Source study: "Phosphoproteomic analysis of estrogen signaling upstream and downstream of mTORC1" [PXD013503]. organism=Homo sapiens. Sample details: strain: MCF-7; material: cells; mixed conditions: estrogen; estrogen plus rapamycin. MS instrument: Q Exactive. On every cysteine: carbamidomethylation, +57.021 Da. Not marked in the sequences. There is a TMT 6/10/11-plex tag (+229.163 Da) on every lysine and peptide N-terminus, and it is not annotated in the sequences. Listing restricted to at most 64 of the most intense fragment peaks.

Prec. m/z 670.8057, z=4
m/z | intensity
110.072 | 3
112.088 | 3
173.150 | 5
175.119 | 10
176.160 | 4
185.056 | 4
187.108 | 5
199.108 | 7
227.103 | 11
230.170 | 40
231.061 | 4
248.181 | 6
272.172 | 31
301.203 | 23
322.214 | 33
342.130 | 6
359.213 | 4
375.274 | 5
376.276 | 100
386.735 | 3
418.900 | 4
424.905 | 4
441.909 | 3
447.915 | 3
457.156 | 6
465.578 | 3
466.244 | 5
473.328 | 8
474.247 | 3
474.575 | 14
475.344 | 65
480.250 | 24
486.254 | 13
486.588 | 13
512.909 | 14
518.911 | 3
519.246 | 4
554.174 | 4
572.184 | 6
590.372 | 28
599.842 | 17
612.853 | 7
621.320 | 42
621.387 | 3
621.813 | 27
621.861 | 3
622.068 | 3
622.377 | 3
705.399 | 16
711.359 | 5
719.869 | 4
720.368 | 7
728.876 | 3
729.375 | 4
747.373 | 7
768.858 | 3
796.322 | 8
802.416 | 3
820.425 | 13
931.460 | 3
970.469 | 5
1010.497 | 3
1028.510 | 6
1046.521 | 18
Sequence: TRRES(ph)RQES(ph)DPEDDDVK (0.80); or T(ph)RRESRQES(ph)DPEDDDVK (0.10); or T(ph)RRES(ph)RQESDPEDDDVK (0.05)
The peaks do not settle the modification site.
Taxon: Homo sapiens | Measured neutral mass: 2679.194 Da
Fragment matches under the best match: 112.088 -> imm R-NH3, 199.108 -> int PE-CO, 227.103 -> int PE, 230.170 -> cleaved tag, 231.061 -> int DD, 322.214 -> b3^2+, 342.130 -> int DPE, 376.276 -> y1, 386.735 -> b4^2+, 457.156 -> int DPED, 475.344 -> y2, 572.184 -> int PEDDD, 590.372 -> y3, 705.399 -> y4, 768.858 -> b10-H3PO4^2+, 802.416 -> y5-H2O, 820.425 -> y5, 931.460 -> y6-H2O, 1028.510 -> y7-H2O, 1046.521 -> y7